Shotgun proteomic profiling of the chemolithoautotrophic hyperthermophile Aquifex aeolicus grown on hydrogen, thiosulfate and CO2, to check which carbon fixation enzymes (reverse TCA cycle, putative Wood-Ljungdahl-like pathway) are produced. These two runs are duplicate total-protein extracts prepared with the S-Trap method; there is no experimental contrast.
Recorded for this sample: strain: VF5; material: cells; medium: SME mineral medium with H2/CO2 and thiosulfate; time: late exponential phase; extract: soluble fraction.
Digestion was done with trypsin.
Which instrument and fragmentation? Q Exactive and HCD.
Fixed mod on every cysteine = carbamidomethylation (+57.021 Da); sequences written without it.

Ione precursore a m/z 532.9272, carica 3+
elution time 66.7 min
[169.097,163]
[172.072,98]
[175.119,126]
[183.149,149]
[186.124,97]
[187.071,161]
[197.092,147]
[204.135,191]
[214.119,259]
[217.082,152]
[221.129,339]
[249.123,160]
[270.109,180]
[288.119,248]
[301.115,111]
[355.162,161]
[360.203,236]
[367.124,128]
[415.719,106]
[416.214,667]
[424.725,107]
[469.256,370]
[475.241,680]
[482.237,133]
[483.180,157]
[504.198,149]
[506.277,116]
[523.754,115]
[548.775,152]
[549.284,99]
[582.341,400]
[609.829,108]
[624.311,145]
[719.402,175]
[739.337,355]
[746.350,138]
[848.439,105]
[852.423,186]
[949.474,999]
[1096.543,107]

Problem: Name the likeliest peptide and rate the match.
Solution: VNGETFPIDAHPN[Deamidated]GK
Probability: 98%

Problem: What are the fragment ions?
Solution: internal-NG 172.072; a_2 186.124; internal-GE 187.071; b_2-NH3 197.092; y_2 204.135; b_2 214.119; internal-TF-CO 221.129; internal-TF 249.123; internal-PN[Deamidated]G 270.109; internal-GET 288.119; internal-NGE 301.115; y_4 416.214; y_9 2+ 475.241; y_10 2+ 548.775; y_6 624.311; y_7 739.337; y_8 852.423; y_9 949.474; y_10 1096.543

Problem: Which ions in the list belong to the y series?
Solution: y2, y4, y6, y7, y8, y9 and y10.